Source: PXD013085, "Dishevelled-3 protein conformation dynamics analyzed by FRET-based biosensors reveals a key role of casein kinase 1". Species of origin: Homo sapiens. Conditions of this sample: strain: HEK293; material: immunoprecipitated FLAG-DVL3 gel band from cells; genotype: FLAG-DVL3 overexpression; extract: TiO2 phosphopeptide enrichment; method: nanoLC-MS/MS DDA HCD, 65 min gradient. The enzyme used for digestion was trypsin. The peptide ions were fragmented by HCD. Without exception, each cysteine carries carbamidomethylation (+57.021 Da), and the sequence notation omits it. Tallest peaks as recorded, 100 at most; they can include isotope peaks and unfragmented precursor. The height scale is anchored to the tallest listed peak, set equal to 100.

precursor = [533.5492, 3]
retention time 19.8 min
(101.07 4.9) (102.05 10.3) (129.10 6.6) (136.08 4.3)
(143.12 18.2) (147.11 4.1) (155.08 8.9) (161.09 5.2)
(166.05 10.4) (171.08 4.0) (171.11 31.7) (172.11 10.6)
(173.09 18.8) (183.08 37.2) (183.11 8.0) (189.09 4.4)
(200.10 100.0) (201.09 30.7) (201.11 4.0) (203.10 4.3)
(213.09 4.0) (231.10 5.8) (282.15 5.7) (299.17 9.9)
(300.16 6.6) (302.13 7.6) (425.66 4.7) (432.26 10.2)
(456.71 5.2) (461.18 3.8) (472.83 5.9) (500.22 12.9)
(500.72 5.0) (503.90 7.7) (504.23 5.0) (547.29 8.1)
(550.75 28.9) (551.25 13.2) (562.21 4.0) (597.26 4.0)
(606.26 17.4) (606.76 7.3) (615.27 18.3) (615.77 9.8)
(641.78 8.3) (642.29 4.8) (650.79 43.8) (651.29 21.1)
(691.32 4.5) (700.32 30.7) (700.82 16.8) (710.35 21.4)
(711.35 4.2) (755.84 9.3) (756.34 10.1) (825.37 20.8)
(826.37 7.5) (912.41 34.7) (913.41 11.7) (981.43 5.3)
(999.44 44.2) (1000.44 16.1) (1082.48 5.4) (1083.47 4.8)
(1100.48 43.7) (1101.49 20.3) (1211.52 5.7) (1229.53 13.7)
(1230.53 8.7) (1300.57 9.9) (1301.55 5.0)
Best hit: GRGPSPEGSSSTESS[Phospho]P, probability 0.50; GRGPSPEGSSSTES[Phospho]SP, probability 0.25
Positional isomers that this scan does not fully resolve.
Observed mass: 1597.626 Da
Fragment ions (first sequence): immonium E at 102.05 | b3++ at 136.08 | b10++ at 456.71 | b11++ at 500.22 | b11++ M+1 at 500.72 | b12++ at 550.75 | b12++ M+1 at 551.25 | b13-H2O++ at 606.26 | b13-H2O++ M+1 at 606.76 | b13++ at 615.27 | b13++ M+1 at 615.77 | b9 at 825.37 | b9 M+1 at 826.37 | b10 at 912.41 | b10 M+1 at 913.41 | b11-H2O at 981.43 | b11 at 999.44 | b11 M+1 at 1000.44 | b12-H2O at 1082.48 | b12-NH3 at 1083.47 | b12 at 1100.48 | b12 M+1 at 1101.49 | b13-H2O at 1211.52 | b13 at 1229.53 | b13 M+1 at 1230.53